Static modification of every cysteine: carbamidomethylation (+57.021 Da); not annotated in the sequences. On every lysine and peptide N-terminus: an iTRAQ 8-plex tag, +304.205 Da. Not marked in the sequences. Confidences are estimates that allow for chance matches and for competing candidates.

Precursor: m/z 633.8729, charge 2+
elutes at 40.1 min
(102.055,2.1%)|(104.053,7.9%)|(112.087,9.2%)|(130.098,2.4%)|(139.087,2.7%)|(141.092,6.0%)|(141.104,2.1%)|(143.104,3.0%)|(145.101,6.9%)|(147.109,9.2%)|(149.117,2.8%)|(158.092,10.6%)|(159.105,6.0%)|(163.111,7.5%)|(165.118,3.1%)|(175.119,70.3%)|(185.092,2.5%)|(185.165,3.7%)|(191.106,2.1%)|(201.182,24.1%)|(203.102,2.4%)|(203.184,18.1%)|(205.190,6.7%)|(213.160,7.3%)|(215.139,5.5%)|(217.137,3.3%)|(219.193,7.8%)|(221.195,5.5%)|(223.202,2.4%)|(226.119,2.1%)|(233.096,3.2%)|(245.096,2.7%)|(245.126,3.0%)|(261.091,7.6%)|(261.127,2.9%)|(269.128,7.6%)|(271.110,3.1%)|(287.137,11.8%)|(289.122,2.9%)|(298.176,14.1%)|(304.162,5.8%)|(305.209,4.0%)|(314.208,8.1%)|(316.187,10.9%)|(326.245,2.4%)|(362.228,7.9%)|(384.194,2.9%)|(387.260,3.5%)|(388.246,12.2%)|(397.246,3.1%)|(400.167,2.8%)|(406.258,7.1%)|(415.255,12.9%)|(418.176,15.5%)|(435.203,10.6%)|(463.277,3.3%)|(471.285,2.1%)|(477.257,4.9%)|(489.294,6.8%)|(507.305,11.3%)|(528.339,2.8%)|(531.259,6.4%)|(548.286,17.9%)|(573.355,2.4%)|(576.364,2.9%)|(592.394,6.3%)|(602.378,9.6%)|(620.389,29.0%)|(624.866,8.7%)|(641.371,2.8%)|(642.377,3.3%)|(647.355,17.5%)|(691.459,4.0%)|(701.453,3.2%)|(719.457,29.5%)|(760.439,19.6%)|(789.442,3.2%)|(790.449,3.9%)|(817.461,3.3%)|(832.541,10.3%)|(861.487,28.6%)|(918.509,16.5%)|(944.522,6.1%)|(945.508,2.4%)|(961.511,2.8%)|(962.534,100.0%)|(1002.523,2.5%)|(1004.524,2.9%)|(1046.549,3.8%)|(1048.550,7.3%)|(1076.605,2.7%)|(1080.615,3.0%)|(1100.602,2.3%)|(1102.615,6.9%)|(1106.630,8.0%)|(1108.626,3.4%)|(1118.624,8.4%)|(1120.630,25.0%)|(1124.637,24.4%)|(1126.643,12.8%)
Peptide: TTLVIMER (almost certain, 99%)
Calculated monoisotopic mass: 1265.7320 Da | Bond coverage: 7 of 7 | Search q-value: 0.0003 | Protein match: Importin subunit beta-1 (KPNB1, A0A452ENC7) | Protein positions: 550-557 | Organism: Capra hircus | Stretches of unproven order: none
Marked peaks:
  175.119 y1
  304.162 y2
  435.203 y3
  548.286 y4
  647.355 y5
  760.439 y6
  861.487 y7
  406.258 b1
  507.305 b2
  620.389 b3
  719.457 b4
  832.541 b5
  158.092 y1-NH3
  287.137 y2-NH3
  418.176 y3-NH3
  531.259 y4-NH3
  489.294 b2-H2O
  602.378 b3-H2O
  701.453 b4-H2O
  592.394 a3
  624.866 p-H2O²⁺
  314.208 int. TLV
  326.245 int. LVI
  102.055 imm. E
  104.053 imm. M
  112.087 imm. R-NH3

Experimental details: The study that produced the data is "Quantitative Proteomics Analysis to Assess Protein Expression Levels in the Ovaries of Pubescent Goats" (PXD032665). Sampled organism(s): Capra hircus. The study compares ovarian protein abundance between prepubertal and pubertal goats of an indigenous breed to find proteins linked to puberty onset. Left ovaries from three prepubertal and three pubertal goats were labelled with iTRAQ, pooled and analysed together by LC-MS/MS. Recorded for this sample: strain: Anhui white goat; material: ovary; itraq mix: prepubertal and pubertal ovaries. Digestion protease: trypsin. Which instrument? Q Exactive HF.